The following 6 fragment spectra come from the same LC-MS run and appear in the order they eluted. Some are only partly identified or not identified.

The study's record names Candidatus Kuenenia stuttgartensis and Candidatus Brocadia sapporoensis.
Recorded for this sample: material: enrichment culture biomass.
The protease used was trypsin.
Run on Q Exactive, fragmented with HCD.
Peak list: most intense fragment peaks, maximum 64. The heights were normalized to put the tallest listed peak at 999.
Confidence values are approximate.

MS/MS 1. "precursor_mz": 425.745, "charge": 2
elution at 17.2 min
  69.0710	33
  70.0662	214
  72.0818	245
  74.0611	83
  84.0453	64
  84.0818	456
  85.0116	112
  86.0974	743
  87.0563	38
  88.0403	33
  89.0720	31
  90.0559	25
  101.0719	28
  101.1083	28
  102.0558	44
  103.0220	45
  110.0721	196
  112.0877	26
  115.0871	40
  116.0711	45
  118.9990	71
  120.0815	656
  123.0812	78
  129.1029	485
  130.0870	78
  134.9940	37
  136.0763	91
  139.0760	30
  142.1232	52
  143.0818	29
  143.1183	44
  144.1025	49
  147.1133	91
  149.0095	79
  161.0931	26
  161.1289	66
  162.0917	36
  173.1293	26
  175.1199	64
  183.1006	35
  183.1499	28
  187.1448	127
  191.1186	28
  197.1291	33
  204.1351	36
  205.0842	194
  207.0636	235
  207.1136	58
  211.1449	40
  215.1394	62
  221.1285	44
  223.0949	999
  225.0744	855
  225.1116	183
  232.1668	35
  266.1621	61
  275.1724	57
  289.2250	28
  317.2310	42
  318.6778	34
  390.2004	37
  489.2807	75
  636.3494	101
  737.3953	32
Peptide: ITFGDR[Methyl]K (70%)
Fragment matches: 147.1133 -> y_1 | 317.2310 -> y_2 | 489.2807 -> y_4 | 636.3494 -> y_5 | 318.6778 -> y_5^2+ | 737.3953 -> y_6 | 215.1394 -> b_2 | 129.1029 -> y_1-18 | 130.0870 -> y_1-17 | 197.1291 -> b_2-18 | 187.1448 -> a_2 | 74.0611 -> imm. T | 84.0818 -> imm. K-17 | 86.0974 -> imm. L/I | 88.0403 -> imm. D | 101.1083 -> imm. K | 120.0815 -> imm. F

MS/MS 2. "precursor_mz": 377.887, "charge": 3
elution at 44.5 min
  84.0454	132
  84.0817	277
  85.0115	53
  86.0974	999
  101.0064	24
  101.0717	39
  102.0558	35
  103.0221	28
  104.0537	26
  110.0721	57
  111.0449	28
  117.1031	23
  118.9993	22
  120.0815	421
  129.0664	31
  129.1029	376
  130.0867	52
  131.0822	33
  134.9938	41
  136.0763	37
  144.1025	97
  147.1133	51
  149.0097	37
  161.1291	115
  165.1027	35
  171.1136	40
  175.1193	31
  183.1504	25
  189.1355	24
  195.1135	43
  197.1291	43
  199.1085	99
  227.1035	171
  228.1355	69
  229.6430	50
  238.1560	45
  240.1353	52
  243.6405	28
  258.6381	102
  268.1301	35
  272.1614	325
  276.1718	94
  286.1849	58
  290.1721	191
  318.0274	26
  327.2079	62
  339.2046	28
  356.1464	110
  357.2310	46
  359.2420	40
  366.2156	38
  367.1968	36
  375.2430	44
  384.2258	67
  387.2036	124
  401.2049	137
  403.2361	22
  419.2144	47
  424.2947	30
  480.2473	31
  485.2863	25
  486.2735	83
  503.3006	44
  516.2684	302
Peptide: FKVQIPEE[Methyl]K (90%)
Modifications: methylation on E8
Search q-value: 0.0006
Fragment matches: 147.1133 -> y_1 | 290.1721 -> y_2 | 419.2144 -> y_3 | 516.2684 -> y_4 | 258.6381 -> y_4^2+ | 276.1718 -> b_2 | 375.2430 -> b_3 | 503.3006 -> b_4 | 129.1029 -> y_1-18 | 130.0867 -> y_1-17 | 272.1614 -> y_2-18 | 401.2049 -> y_3-18 | 357.2310 -> b_3-18 | 485.2863 -> b_4-18 | 486.2735 -> b_4-17 | 243.6405 -> b_4-17^2+ | 199.1085 -> internal PE-28 | 227.1035 -> internal PE | 228.1355 -> internal VQ | 339.2046 -> internal QIP | 84.0454 -> imm. E-18 | 84.0817 -> imm. K-17 | 86.0974 -> imm. L/I | 101.0717 -> imm. Q | 102.0558 -> imm. E | 120.0815 -> imm. F

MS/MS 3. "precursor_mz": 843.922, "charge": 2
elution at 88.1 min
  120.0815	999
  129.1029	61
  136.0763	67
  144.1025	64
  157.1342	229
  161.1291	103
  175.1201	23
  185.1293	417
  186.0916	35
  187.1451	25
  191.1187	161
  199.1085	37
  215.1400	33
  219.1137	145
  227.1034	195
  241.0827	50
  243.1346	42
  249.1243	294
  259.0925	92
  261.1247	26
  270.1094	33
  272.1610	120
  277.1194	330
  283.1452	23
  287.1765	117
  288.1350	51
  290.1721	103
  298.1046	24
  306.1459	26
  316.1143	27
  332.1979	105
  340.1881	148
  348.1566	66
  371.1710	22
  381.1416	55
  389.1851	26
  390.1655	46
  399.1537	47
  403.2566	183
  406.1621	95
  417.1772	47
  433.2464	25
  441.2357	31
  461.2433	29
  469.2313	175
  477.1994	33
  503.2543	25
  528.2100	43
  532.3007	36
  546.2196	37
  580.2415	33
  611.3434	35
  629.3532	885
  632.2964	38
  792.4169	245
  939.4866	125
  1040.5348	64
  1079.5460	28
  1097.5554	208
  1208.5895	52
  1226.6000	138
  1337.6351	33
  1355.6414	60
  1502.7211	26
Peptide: IAFEEGTFYPELE[Methyl]K (45%); else IAFEEGTFYPELEK[Methyl] (45%)
The site of the modification is ambiguous.
Protein match: Hemerythrin-like domain-containing protein (KsCSTR_33310, Q1Q4G9)
Fragment matches under the best match: 290.1721 -> y_2 | 403.2566 -> y_3 | 532.3007 -> y_4 | 629.3532 -> y_5 | 792.4169 -> y_6 | 939.4866 -> y_7 | 1040.5348 -> y_8 | 1097.5554 -> y_9 | 1226.6000 -> y_10 | 1355.6414 -> y_11 | 1502.7211 -> y_12 | 185.1293 -> b_2 | 332.1979 -> b_3 | 461.2433 -> b_4 | 129.1029 -> y_1-18 | 272.1610 -> y_2-18 | 611.3434 -> y_5-18 | 1079.5460 -> y_9-18 | 1208.5895 -> y_10-18 | 1337.6351 -> y_11-18 | 157.1342 -> a_2 | 433.2464 -> a_4 | 191.1187 -> internal AF-28 | 199.1085 -> internal PE-28 | 215.1400 -> internal EL-28 | 219.1137 -> internal AF | 227.1034 -> internal PE | 241.0827 -> internal EE-18 | 243.1346 -> internal EL | 249.1243 -> internal TF | 259.0925 -> internal EE | 261.1247 -> internal YP | 277.1194 -> internal FE | 288.1350 -> internal GTF-18 | 298.1046 -> internal EEG-18 | 306.1459 -> internal GTF | 316.1143 -> internal EEG | 340.1881 -> internal PEL | 348.1566 -> internal AFE | 390.1655 -> internal YPE | 406.1621 -> internal FEE | 477.1994 -> internal AFEE | 503.2543 -> internal YPEL | 120.0815 -> imm. F | 136.0763 -> imm. Y

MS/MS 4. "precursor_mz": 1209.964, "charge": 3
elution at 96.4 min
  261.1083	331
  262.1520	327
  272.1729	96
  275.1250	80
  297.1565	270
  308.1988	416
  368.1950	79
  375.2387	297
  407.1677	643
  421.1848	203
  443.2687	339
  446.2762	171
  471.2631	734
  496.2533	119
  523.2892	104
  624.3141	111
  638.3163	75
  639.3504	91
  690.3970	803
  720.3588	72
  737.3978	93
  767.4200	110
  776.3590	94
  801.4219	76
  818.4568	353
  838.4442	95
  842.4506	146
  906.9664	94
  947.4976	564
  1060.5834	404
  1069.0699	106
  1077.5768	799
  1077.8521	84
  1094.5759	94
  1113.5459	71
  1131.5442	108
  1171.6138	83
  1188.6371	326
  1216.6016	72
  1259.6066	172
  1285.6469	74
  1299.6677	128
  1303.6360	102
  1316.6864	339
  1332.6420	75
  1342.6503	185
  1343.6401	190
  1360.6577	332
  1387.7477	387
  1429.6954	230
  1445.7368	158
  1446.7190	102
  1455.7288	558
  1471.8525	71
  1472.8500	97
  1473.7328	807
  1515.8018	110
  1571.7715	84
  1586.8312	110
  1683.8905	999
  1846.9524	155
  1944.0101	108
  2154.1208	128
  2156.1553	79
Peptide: GISGYSQTISHQTIPPLYPAQAQQIEQPFAISR as its M+1 isotope (99%)
Modifications: none
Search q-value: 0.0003
Protein match: Biotin carboxyl carrier protein of acetyl-CoA carboxylase (accB, Q1Q0S2)
Fragment matches: 262.1520 -> y_2 | 375.2387 -> y_3 | 446.2762 -> y_4 | 690.3970 -> y_6 | 818.4568 -> y_7 | 947.4976 -> y_8 | 1060.5834 -> y_9 | 1188.6371 -> y_10 | 1316.6864 -> y_11 | 1387.7477 -> y_12 | 1515.8018 -> y_13 | 1586.8312 -> y_14 | 1683.8905 -> y_15 | 842.4506 -> y_15^2+ | 1846.9524 -> y_16 | 2154.1208 -> y_19 | 1077.5768 -> y_19^2+ | 1131.5442 -> b_11 | 1259.6066 -> b_12 | 1360.6577 -> b_13 | 1473.7328 -> b_14 | 1944.0101 -> b_18 | 801.4219 -> y_7-17 | 1171.6138 -> y_10-17 | 1299.6677 -> y_11-17 | 1069.0699 -> y_19-17^2+ | 297.1565 -> b_4-18 | 776.3590 -> b_8-18 | 1113.5459 -> b_11-18 | 1342.6503 -> b_13-18 | 1343.6401 -> b_13-17 | 1455.7288 -> b_14-18 | 1445.7368 -> a_14 | 308.1988 -> internal IPP | 368.1950 -> internal PAQA | 471.2631 -> internal PPLY | 496.2533 -> internal PAQAQ | 624.3141 -> internal PAQAQQ | 639.3504 -> internal PPLYPA

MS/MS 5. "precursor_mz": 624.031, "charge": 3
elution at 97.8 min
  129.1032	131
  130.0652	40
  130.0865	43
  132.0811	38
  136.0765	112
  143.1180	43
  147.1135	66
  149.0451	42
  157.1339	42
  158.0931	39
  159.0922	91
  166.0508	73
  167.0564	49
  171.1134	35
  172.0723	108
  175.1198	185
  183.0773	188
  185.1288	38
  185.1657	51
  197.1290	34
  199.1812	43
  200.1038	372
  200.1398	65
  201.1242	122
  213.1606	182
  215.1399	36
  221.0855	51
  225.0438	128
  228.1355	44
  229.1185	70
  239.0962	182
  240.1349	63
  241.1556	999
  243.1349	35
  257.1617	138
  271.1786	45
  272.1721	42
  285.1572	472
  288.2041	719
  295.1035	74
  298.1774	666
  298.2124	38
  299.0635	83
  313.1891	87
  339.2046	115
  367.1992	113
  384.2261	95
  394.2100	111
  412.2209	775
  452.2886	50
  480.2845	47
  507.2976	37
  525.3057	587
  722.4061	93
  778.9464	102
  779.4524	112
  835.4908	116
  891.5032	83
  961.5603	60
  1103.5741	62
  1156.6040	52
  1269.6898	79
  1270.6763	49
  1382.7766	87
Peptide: AQLLALRPDFEIVDLR as its M+1 isotope (90%)
Modifications: none
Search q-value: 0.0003
Protein match: Porphobilinogen deaminase (HemC, Q1Q7D2)
Fragment matches: 175.1198 -> y_1 | 288.2041 -> y_2 | 891.5032 -> y_7 | 1103.5741 -> y_9 | 722.4061 -> y_12^2+ | 778.9464 -> y_13^2+ | 835.4908 -> y_14^2+ | 200.1038 -> b_2 | 313.1891 -> b_3 | 158.0931 -> y_1-17 | 271.1786 -> y_2-17 | 183.0773 -> b_2-17 | 480.2845 -> b_5-17 | 961.5603 -> b_9-17 | 298.2124 -> internal LLA | 779.4524 -> y_13^2+ 13C

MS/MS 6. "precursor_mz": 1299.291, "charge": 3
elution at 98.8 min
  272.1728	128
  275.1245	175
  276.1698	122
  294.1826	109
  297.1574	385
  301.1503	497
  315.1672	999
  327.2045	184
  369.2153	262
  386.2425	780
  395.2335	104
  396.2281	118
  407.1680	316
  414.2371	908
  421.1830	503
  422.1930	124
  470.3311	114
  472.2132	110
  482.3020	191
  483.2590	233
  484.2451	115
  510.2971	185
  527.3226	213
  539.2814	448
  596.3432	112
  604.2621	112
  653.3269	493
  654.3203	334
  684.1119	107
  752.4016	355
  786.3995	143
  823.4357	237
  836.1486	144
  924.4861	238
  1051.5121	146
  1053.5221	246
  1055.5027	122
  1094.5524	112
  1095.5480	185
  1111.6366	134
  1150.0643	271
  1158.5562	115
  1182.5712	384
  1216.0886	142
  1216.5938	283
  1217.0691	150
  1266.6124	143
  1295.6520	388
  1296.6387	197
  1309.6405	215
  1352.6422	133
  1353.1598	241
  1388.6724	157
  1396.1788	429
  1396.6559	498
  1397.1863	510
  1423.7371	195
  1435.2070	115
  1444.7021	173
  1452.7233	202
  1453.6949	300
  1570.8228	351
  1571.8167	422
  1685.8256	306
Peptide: VGSISSLFTQGTLEATNN[Deamidated]EFDFAIQGNGFFVLNGGDK (20%); else VGSISSLFTQGTLEATN[Deamidated]NEFDFAIQGNGFFVLNGGDK (20%); else M[Oxidation]KMTGSVMYGISFLC[Carbamidomethyl]ILAIANLSDVC[Carbamidomethyl]AEETRENR (10%); else VGSISSLFTQGTLEATNNEFDFAIQGN[Deamidated]GFFVLNGGDK (10%)
Fragment matches under the best match: 1053.5221 -> y_10 | 1352.6422 -> y_13 | 301.1503 -> y_3-18 | 472.2132 -> y_5-18